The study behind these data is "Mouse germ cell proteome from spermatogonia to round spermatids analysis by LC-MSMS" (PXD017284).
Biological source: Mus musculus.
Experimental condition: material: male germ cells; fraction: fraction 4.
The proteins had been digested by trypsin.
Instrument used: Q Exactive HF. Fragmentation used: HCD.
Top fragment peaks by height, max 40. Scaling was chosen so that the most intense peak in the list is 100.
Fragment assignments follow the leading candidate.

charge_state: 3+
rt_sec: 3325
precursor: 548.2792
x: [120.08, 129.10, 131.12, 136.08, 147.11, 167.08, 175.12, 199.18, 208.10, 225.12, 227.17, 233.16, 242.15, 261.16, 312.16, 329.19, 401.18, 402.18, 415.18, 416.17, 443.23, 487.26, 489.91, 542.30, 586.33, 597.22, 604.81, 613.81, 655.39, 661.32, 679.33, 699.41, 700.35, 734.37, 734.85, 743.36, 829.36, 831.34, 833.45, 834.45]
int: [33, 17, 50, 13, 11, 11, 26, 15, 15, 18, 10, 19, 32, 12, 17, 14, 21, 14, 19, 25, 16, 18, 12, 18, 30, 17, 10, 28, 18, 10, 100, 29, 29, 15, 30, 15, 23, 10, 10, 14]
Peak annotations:
175.12,y1 +R
329.19,y3 +PG
487.26,y5 +GT
586.33,y6 +V
699.41,y7 +I
242.15,b2 +LQ
597.22,b5 +ME(al)A
831.34,b7 +PH
416.17,b7 2+
312.16,y3-NH3
225.12,b2-NH3
Suggested sequence: LQMEAPHIIVGTPGR, carrying an aluminium ion in place of three protons (+23.958 Da) at an undetermined site
Est. probability: 90%
Runners-up: none found
Protein match: Eukaryotic initiation factor 4A-I (Eif4a1, P60843) | Protein positions: 147-161 | Precursor neutral mass: 1641.816 Da